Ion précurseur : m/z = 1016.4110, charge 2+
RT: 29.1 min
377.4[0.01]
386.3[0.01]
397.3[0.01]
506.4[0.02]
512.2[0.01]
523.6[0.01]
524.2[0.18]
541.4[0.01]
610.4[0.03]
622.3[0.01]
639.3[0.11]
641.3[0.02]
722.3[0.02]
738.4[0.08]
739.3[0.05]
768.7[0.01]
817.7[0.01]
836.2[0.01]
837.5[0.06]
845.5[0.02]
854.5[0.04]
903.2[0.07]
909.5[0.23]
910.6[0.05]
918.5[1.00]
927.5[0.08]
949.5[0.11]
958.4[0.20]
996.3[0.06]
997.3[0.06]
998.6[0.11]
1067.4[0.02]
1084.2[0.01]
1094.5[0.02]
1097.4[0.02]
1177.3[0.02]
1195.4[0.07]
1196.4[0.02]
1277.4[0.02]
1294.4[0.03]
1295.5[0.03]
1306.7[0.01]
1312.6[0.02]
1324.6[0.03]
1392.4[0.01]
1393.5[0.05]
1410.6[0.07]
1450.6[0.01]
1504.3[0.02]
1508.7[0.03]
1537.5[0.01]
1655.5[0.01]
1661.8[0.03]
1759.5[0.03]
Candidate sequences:
1. [TMT6plex]-S[Phospho]SGS[Phospho]ETEQVVDFSDR (prob. 75%)
2. [TMT6plex]-SS[Phospho]GS[Phospho]ETEQVVDFSDR (prob. 15%)
Species: Homo sapiens
Fragment annotation under the best match: 524.2 = y4 | 639.3 = y5 | 738.4 = y6 | 837.5 = y7 | 1094.5 = y9 | 1324.6 = y11 | 1067.4 = b7 | 1294.4 = b9 | 1508.7 = b11 | 506.4 = y4-18 | 1450.6 = y13-98 | 386.3 = b2-98 | 610.4 = b4-98 | 739.3 = b5-98 | 1097.4 = b8-98 | 1277.4 = b9-17 | 1410.6 = b11-98 | 1759.5 = b14-98

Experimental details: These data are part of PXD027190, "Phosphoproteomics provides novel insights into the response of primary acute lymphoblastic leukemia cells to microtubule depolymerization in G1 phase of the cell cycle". The sample was obtained from Homo sapiens. Sample conditions: strain: ALL-5 primary acute lymphoblastic leukemia cells; material: cells (G1 phase, elutriated); health: acute lymphoblastic leukemia; medium: Iscove's Modified Dulbecco's Medium with supplements; extract: phosphopeptide enriched (TiO2 and Fe-NTA). The protease used was trypsin. Instrument: Orbitrap Fusion Lumos. Low-resolution MS/MS; allow 0.5 m/z on fragment masses.